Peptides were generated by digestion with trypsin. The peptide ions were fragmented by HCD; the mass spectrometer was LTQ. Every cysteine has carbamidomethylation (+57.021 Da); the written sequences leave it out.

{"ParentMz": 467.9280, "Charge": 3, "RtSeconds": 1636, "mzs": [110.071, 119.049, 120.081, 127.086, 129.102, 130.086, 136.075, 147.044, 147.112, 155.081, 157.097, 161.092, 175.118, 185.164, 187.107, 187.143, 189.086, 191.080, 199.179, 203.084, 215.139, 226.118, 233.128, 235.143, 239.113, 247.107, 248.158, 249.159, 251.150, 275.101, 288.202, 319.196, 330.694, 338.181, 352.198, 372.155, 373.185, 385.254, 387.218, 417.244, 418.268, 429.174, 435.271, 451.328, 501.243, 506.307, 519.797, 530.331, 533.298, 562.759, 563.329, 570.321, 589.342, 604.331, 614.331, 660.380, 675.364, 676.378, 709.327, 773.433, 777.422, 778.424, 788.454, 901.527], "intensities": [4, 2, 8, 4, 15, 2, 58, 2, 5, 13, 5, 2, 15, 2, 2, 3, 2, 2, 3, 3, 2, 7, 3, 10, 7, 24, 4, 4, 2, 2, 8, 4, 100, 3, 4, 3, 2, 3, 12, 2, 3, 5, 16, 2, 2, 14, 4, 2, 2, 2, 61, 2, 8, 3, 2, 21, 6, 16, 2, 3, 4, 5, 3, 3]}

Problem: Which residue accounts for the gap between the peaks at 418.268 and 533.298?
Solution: With a residue mass of 115.027, aspartate (D) matches the gap of 115.030.

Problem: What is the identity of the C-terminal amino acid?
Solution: Lysine, written K.

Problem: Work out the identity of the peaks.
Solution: 147.11 [y1 +K]; 248.16 [y2 +T]; 319.20 [y3 +A]; 418.27 [y4 +V]; 533.30 [y5 +D]; 604.33 [y6 +A]; 675.36 [y7 +A]; 338.18 [y7++]; 788.45 [y8 +L]; 901.53 [y9 +L]; 519.80 [y10++ +H]; 570.32 [y11++ +T]; 501.24 [b4]; 614.33 [b5 +L]; 129.10 [y1-H2O]; 130.09 [y1-NH3]; 235.14 [a2]; 352.20 [internal THL]; 435.27 [internal HLLA]; 110.07 [imm. H]; 136.08 [imm. Y]

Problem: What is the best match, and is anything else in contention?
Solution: YVTHLLAADVATK
Conf.: 99%

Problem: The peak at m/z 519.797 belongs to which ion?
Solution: m/z 519.797: y10++, the last 10 residues (HLLAADVATK), charge 2+.

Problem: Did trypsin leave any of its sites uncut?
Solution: Zero.

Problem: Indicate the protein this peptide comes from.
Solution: UDP-glucose:glycoprotein glucosyltransferase (UGGT, Q0WL80), residues 763 to 775; number of other genes with the same peptide: 5.

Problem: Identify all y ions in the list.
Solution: y1, y2, y3, y4, y5, y6, y7, y8, y9, y10 and y11.